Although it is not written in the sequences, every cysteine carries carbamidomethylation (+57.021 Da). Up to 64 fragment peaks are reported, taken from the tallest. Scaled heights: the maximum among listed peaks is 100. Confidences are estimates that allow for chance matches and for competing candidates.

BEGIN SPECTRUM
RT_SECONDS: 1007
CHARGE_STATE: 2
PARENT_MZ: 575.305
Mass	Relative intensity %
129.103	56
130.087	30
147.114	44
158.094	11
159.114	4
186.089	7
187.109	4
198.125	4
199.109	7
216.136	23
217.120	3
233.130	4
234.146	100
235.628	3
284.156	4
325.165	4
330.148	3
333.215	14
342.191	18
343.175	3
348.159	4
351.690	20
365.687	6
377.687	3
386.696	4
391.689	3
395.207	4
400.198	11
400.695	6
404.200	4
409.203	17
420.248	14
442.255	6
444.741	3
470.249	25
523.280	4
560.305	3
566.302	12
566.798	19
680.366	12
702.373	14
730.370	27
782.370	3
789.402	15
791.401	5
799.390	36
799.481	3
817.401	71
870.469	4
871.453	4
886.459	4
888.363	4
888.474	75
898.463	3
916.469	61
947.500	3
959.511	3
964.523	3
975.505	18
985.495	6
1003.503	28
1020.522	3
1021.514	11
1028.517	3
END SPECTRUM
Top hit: NARQPYSVSK
Est. probability: 0.99
PTMs: none
Molecular formula: C49H80N16O16
Calculated mass: 1148.5938 Da
Matched intensity: 88%
Bonds covered: 8 of 9
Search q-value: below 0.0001
Protein match: 60S ribosomal protein L4 (LOC113508986, A0A7E5X5U8)
Protein positions: 50-59
Protein's organism: Trichoplusia ni
Observed mass: 1148.595 Da
Order taken from the database: N1-A2
Annotation: y1 147.11, y2 234.15, y3 333.22, y4 420.25, y6 680.37, y8 964.52, b2 186.09, b3 342.19, b4 470.25, b5^2+ 284.16, b6 730.37, b6^2+ 365.69, b7 817.40, b7^2+ 409.20, b8 916.47, b9 1003.50, y1-H2O 129.10, y1-NH3 130.09, y2-H2O 216.14, y2-NH3 217.12, y7-NH3 791.40, y8-NH3 947.50, b3-NH3 325.17, b7-H2O 799.39, b7-H2O^2+ 400.20, b7-NH3^2+ 400.70, b8-H2O 898.46, b9-H2O 985.50, a2 158.09, a4 442.26, a6 702.37, a7 789.40, a8 888.47, a9 975.51, precursor-H2O^2+ 566.30, precursor-NH3^2+ 566.80, internal-SV-CO 159.11, internal-SV 187.11, internal-PYS-H2O 330.15, internal-PYS 348.16

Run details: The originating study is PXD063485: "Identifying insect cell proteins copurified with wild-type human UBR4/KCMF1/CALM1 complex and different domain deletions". This sample is of Trichoplusia ni origin. Sample details: strain: High Five cells; material: purified recombinant human UBR4/KCMF1/CALM1 complex with copurified insect proteins; extract: HisTrap affinity and size-exclusion purification. Proteolysis was carried out with trypsin. Recorded with HCD fragmentation (instrument: Orbitrap Exploris 480).